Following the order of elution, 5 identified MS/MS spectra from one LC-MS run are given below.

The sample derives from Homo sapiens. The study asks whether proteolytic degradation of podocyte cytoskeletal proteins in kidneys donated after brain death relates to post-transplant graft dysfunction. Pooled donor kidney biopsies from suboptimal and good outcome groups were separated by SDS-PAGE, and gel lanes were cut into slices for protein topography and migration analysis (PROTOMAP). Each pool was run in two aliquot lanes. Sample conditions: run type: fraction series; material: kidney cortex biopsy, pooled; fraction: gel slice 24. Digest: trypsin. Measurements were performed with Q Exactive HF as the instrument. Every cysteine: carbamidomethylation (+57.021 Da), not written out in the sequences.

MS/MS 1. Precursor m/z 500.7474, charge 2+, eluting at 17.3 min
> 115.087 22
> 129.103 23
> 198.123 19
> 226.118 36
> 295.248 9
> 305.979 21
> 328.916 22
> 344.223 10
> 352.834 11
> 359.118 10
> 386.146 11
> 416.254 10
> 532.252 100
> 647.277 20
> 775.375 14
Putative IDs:
1. PQKDPCQK (prob. 0.90)
Molecular formula: C41H69N13O14S
Precursor error: -0.5 ppm
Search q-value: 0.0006
Precursor neutral mass: 999.480 Da
Order taken from the database: P1-Q2, P5-K8
Peak annotations: {"532.25": "y4", "647.28": "y5 +D", "775.38": "y6 +K", "226.12": "b2 +PQ", "129.10": "y1-H2O", "198.12": "a2", "386.15": "int PCQ"}

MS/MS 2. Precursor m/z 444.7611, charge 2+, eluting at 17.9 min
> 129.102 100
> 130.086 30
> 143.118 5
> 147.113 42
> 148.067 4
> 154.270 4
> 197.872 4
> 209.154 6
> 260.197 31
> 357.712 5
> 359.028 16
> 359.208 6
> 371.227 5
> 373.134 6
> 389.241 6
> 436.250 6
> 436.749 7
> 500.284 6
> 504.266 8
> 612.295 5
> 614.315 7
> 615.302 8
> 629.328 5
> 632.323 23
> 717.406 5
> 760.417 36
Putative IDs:
1. KKQDELK (prob. 0.99)
Molecular formula: C38H69N11O13
Precursor error: +0.0 ppm
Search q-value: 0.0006
Precursor neutral mass: 887.508 Da
Order taken from the database: none
Peak annotations: {"147.11": "y1 +K", "260.20": "y2 +L", "389.24": "y3 +E", "504.27": "y4 +D", "632.32": "y5 +Q", "760.42": "y6 +K", "500.28": "b4", "629.33": "b5 +E", "129.10": "y1-H2O", "130.09": "y1-NH3", "371.23": "y3-H2O", "614.32": "y5-H2O", "615.30": "y5-NH3", "612.30": "b5-NH3", "436.25": "parent-NH3(2+)", "373.13": "int QDE", "436.75": "parent-NH3(2+) 13C"}

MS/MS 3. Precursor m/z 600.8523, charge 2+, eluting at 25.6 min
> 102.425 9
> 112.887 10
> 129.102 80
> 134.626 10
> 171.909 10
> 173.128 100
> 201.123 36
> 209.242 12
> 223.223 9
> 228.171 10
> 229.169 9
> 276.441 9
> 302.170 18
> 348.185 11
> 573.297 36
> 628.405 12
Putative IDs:
1. TVTVKVPQKNS (prob. 0.90)
Molecular formula: C52H93N15O17
Precursor error: +2.2 ppm
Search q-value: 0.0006
Precursor neutral mass: 1199.690 Da
Order taken from the database: T1-V2, V4-V6, P7-Q8, K9-S11
Peak annotations: {"348.19": "y3 +KNS", "573.30": "y5 +PQ", "201.12": "b2 +TV", "302.17": "b3 +T", "628.41": "b6 +VKV", "173.13": "a2", "228.17": "int VK"}

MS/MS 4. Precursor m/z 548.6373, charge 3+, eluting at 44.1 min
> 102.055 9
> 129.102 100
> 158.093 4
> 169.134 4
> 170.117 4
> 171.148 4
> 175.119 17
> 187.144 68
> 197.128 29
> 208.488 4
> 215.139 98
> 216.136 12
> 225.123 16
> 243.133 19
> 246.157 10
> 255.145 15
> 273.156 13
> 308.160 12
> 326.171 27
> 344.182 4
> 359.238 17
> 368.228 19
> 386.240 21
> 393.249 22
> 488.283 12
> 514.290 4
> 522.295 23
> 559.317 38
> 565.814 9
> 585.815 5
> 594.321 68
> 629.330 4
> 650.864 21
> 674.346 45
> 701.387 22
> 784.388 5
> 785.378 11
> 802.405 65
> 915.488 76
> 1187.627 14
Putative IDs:
1. ELTIGSKLQDAEIAR (prob. 0.99)
Molecular formula: C70H122N20O25
Precursor error: +0.7 ppm
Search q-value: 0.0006
Precursor neutral mass: 1642.890 Da
Order taken from the database: E1-L2
Peak annotations: {"175.12": "y1 +R", "246.16": "y2 +A", "359.24": "y3 +I", "488.28": "y4 +E", "559.32": "y5 +A", "674.35": "y6 +D", "802.41": "y7 +Q", "915.49": "y8 +L", "522.30": "y9(2+) +K", "565.81": "y10(2+) +S", "1187.63": "y11 +G", "594.32": "y11(2+)", "650.86": "y12(2+) +I", "701.39": "y13(2+) +T", "243.13": "b2 +EL", "344.18": "b3 +T", "514.29": "b5 +IG", "158.09": "y1-NH3", "784.39": "y7-H2O", "785.38": "y7-NH3", "585.82": "y11-NH3(2+)", "225.12": "b2-H2O", "326.17": "b3-H2O", "102.06": "a1", "215.14": "a2", "216.14": "int SK", "255.15": "int GSK-H2O", "273.16": "int GSK", "386.24": "int IGSK"}

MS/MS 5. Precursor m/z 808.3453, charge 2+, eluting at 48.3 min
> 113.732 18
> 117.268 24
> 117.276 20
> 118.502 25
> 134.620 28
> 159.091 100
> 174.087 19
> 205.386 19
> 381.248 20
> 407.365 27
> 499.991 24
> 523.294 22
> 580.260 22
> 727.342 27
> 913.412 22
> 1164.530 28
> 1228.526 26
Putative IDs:
1. NSWGEEWGM[Oxidation]GGYVK (prob. 0.90)
Molecular formula: C72H98N18O23S
Precursor error: -0.8 ppm
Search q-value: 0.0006
Precursor neutral mass: 1614.676 Da
Order taken from the database: N1-W3, G4-E6, G8-M9, G10-K14
Peak annotations: {"523.29": "y5", "727.34": "y7 +GM[Oxidation]", "913.41": "y8 +W", "1228.53": "y11 +GEE", "1164.53": "y11-CH4SO", "174.09": "a2", "159.09": "W immonium"}